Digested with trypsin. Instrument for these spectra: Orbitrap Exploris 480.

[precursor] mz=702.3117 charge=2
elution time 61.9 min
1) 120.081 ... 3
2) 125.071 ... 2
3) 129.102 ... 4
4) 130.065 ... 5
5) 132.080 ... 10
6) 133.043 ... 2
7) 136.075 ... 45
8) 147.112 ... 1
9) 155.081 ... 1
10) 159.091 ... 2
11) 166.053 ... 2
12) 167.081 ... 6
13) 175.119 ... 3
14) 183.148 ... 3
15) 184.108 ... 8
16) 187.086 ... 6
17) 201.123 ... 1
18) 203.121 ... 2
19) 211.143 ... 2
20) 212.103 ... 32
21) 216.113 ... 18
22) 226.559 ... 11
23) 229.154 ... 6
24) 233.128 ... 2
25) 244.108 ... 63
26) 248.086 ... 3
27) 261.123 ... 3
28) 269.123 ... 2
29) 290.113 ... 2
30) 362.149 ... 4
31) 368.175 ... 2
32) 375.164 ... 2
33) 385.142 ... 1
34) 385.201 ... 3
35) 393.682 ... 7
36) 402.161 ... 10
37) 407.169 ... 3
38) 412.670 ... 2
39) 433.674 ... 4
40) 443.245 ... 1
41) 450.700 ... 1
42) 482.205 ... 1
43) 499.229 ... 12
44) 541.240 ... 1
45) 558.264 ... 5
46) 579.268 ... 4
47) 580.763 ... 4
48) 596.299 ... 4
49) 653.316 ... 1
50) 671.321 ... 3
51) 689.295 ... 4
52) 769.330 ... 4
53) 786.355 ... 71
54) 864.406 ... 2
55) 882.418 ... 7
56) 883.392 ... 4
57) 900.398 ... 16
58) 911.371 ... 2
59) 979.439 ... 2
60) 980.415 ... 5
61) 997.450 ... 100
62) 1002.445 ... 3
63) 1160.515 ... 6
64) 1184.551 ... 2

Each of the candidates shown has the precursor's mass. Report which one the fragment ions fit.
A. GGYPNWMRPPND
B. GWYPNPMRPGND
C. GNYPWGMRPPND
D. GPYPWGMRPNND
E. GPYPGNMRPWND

Best fit: B

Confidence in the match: secure
Fragment annotation: 997.450 y9; 786.355 y7; 244.108 b2; 136.075 imm Y; 212.103 int(PN); 216.113 a2; 900.398 y8; 499.229 y9++; 402.161 y4; 184.108 int(PN-CO); 393.682 y7++; 1160.515 y10; 980.415 y9-NH3; 558.264 y5; 580.763 y10++; 596.299 int(PNPMR); 689.295 y6; 769.330 y7-NH3; 261.123 int(YP); 248.086 y2; 385.201 int(PMR); 407.169 b3; 979.439 y9-H2O; 159.091 imm W; 233.128 int(YP-CO); 375.164 int(YPN); 269.123 int(PGN); 653.316 int(PMRPGN); 450.700 y8++; 541.240 y5-NH3; 155.081 int(PG)